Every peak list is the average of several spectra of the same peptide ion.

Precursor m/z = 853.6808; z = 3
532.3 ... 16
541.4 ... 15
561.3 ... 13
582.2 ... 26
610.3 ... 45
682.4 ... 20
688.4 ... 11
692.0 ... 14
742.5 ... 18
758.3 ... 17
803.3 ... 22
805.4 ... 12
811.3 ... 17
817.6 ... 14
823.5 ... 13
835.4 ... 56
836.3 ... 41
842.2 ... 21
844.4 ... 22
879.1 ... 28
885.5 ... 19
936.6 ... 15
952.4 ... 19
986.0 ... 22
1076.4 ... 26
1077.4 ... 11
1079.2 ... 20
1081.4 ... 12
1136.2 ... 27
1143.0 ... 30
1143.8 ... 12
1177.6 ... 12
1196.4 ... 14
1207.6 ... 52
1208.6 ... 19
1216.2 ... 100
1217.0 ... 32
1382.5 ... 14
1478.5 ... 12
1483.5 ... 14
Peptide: KC(cam)NGEVDC(cam)ITGEDESGC(cam)EEDKK (confidence 99%)
Modifications: carbamidomethylation on C2, carbamidomethylation on C8 and carbamidomethylation on C17
Bonds covered: 12 of 21
Source protein: Complement factor I (Cfi, Q9WUW3)
Protein positions: 282-303
Protein's organism: Rattus norvegicus
Explained peaks:
541.4	y9²⁺
561.3	a5
682.4	b12²⁺
688.4	b6
692.0	y12²⁺
742.5	y13²⁺
803.3	b7
811.3	y21³⁺
879.1	y15²⁺
936.6	y16²⁺
952.4	y8
986.0	y17²⁺
1076.4	b9
1077.4	b9+i
1079.2	y19²⁺
1081.4	y9
1136.2	y20²⁺
1143.0	b20²⁺
1177.6	b10
1196.4	y10
1216.2	y21²⁺
1382.5	y12
1478.5	b13
1483.5	y13

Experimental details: Organism(s): Rattus norvegicus. Precursors were fragmented using CID. Fragment tolerance: 0.5 m/z.